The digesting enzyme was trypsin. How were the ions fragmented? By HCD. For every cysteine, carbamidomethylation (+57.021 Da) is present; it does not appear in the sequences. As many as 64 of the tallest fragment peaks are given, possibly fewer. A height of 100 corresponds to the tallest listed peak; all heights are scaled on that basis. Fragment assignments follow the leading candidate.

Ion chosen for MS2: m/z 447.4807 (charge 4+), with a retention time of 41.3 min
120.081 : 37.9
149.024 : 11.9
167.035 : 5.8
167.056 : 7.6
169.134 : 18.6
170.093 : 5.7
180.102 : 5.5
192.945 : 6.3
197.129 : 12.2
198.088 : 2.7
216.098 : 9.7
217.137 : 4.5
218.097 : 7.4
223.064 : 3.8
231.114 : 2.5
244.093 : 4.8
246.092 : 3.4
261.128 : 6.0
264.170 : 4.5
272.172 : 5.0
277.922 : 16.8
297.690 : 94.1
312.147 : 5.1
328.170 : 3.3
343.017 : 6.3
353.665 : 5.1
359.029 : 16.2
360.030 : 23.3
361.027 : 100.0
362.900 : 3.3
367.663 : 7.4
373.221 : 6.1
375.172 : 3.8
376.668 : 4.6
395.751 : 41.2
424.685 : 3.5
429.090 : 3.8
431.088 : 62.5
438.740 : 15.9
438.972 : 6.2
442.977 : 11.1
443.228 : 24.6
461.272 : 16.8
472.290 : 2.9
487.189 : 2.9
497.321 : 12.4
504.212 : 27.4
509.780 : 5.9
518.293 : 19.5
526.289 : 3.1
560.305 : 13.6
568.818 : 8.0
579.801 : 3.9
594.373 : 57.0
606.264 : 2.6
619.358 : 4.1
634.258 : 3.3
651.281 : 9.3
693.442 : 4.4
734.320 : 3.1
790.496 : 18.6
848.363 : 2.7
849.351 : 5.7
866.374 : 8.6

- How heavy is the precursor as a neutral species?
  It is 1785.894 Da, since (m/z − 1.00728) × 4 gives that value.

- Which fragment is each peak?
  297.690: y5++, 594.373: y5+, 395.751: y7++, 120.081: imm. F, 504.212: b4+, 443.228: precursor-NH3++++, 518.293: y9++, 790.496: y7+, 461.272: y8++, 560.305: y10-NH3++, 497.321: y4+, 197.129: b2-CH4SO+, 442.977: precursor-H2O++++, 216.098: TN internal, 651.281: b5+, 866.374: b7+, 568.818: y10++, 218.097: NM-CO internal, 261.128: b2+, 509.780: y9-NH3++, 849.351: b7-NH3+, 272.172: y2+, 244.093: NE internal, 264.170: y7+++, 693.442: y6+, 375.172: b3+, 246.092: NM internal, 328.170: MPV internal, 634.258: b5-NH3+, 734.320: b6-H2O+, 487.189: b4-NH3+, 848.363: b7-H2O+, 198.088: TN-H2O internal

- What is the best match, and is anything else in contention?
  1. LM(+15.99)NEFTNMPVPPKPR (99%)

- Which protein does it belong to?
  Ubiquitin carboxyl-terminal hydrolase 10 (USP10, Q14694), residues 468 to 482.

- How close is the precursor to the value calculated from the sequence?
  The calculated value is m/z 447.4799, and the resulting error is +1.7 ppm.

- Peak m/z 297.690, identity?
  m/z 297.690 is labelled y5++, which refers to the last 5 residues (PPKPR), charge 2+.

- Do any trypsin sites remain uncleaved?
  None were missed.